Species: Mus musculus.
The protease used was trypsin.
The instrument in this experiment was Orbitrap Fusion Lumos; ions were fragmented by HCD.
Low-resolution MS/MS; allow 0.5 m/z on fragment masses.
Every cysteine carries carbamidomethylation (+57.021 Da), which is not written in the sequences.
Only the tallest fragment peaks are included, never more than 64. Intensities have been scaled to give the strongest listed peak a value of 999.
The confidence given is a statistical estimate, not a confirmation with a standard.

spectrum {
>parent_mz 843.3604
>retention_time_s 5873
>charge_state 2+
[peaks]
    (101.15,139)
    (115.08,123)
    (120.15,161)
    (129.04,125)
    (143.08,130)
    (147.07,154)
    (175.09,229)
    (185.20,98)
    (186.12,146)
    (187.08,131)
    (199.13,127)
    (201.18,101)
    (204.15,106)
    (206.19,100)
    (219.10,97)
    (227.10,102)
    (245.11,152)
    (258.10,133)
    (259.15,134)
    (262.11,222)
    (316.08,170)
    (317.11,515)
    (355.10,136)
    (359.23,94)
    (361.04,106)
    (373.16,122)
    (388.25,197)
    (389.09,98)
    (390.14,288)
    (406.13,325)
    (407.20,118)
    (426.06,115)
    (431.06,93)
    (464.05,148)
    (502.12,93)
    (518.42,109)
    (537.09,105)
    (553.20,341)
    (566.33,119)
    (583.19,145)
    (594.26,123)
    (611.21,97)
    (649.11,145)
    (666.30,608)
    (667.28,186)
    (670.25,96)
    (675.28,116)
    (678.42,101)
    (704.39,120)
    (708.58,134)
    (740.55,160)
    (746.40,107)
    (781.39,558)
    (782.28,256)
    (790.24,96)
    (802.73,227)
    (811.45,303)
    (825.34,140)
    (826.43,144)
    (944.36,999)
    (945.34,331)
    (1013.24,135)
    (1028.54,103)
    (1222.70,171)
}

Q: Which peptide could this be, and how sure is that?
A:
1. MGQM[+15.9949]FMYDLYQSR [0.90]
2. M[+15.9949]GQMFMYDLYQSR [0.10]
Positional isomers that this scan does not fully resolve.

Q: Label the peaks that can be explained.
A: 175.09 = y1; 262.11 = y2; 390.14 = y3; 553.20 = y4; 666.30 = y5; 781.39 = y6; 944.36 = y7; 317.11 = b3; 464.05 = b4; 611.21 = b5; 245.11 = y2-NH3; 373.16 = y3-NH3; 594.26 = b5-NH3; 583.19 = a5; 120.15 = immonium F; 667.28 = y5 isotope; 782.28 = y6 isotope; 945.34 = y7 isotope

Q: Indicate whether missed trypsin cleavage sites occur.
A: There are none.